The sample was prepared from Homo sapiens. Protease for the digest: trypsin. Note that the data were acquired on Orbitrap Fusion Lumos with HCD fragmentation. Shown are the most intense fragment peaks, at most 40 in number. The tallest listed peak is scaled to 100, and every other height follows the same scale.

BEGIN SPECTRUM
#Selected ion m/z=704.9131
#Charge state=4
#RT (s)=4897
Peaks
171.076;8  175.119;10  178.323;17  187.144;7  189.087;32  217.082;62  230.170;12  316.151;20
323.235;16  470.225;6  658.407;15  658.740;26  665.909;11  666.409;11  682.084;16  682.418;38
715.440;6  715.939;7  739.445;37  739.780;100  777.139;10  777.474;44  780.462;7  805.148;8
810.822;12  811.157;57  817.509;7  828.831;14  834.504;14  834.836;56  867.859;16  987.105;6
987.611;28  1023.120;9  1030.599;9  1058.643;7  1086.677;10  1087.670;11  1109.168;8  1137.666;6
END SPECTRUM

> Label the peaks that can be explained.
y1 +R 175.12
y3²⁺ +K[TMT6plex]I 323.24
y5 +GD 817.51
y7 +GI 987.61
y8 +V 1086.68
y10²⁺ +ML 665.91
y11²⁺ +V 715.44
y14²⁺ +GK[TMT6plex]E 987.11
y14³⁺ 658.41
y15³⁺ +A 682.08
y17³⁺ +TA 739.45
y18³⁺ +L 777.14
y19³⁺ +T 810.82
y20³⁺ +A 834.50
b2 +SE 217.08
b3 +V 316.15
b5-H2O 470.23
a2 189.09
tag ion 230.17
y14³⁺ iso1 658.74
y10²⁺ iso1 666.41
y15³⁺ iso1 682.42
y11²⁺ iso1 715.94

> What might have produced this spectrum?
1) SEVATLTAAGK[TMT6plex]EVMLVGIGDK[TMT6plex]IR - near certain

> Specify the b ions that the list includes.
b2 and b3.

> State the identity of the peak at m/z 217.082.
You are looking at b2 at m/z 217.082, which corresponds to the first 2 residues (SE), charge 1+.

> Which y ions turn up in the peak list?
y1, y3, y5, y7, y8, y10, y11, y14, y15, y17, y18, y19 and y20.

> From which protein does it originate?
ATP synthase F(1) complex subunit gamma, mitochondrial (ATP5F1C, P36542), residues 116 to 138.